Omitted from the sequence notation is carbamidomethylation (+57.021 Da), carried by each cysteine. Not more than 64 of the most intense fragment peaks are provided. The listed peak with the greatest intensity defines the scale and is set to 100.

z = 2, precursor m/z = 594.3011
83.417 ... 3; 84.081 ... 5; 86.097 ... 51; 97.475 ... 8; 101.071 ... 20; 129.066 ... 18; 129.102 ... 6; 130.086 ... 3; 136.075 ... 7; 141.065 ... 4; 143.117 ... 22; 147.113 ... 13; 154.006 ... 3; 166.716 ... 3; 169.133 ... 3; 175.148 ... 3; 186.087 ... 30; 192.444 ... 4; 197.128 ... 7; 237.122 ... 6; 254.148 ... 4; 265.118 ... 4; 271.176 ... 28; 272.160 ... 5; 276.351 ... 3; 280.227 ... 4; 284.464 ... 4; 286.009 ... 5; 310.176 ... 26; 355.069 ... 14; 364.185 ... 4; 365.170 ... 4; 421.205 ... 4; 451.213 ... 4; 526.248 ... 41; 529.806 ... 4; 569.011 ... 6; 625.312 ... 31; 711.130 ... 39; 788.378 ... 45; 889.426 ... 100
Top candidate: GAGLTYVSEYK (0.99)
Modified residues: none
Formula: C54H82N12O18
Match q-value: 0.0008
Precursor neutral mass: 1186.588 Da
Peak assignments:
y7 889.426
imm L/I 86.097
y6 788.378
y4 526.248
y5 625.312
b3 186.087
y2 310.176
a2 101.071
b2 129.066
y1 147.113
imm Y 136.075
y1-H2O 129.102
internal TY-CO 237.122
internal GLT 272.160
imm K-NH3 84.081
internal TY 265.118
internal GLT-H2O 254.148
y3-H2O 421.205
internal TYV 364.185
y1-NH3 130.086

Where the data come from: Sample source (organism): Paramecium tetraurelia. The study asks how the Paramecium PiggyMac (Pgm) domesticated transposase and its PgmL partners are targeted during programmed DNA elimination. Proximity labelling proteomes of Pgm and PgmL4a revealed condensin I subunits, and immunoprecipitations of a developmental condensin tested its physical links to the cleavage machinery. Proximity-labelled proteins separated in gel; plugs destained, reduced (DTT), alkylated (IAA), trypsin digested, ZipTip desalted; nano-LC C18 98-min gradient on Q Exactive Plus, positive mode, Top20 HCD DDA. For digestion, trypsin was used.